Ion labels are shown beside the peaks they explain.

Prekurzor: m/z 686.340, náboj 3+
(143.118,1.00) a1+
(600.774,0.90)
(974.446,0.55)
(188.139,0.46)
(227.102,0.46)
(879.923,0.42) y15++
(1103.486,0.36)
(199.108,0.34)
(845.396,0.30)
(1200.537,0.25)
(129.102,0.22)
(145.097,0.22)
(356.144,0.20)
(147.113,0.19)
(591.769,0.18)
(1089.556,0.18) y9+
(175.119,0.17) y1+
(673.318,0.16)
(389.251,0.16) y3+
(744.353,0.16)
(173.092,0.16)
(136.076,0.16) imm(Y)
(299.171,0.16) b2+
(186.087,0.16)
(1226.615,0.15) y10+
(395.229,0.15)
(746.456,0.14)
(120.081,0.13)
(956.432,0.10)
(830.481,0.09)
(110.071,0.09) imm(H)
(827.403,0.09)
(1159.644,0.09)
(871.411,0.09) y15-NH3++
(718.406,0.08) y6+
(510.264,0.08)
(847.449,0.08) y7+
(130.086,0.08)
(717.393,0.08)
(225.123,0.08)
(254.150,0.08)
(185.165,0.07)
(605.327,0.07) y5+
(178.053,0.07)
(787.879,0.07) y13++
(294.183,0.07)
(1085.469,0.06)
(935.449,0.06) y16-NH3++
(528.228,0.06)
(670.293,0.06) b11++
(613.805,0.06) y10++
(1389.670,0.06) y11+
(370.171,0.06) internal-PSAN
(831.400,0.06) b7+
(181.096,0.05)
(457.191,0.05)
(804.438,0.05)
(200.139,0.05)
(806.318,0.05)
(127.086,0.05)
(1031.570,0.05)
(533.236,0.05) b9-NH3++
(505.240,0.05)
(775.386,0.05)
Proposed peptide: (+57.02)-LQPSANYHNQELTDLTR
Match probability: 70%
Other contenders: something unlisted, 30%
Neutral mass: 2055.998 Da

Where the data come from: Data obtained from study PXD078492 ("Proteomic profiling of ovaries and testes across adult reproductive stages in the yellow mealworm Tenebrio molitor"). Organism(s): Tenebrio molitor. Sample conditions: material: ovary; time: 1 days post-eclosion. The digesting enzyme was trypsin. Setup: Q Exactive HF, HCD.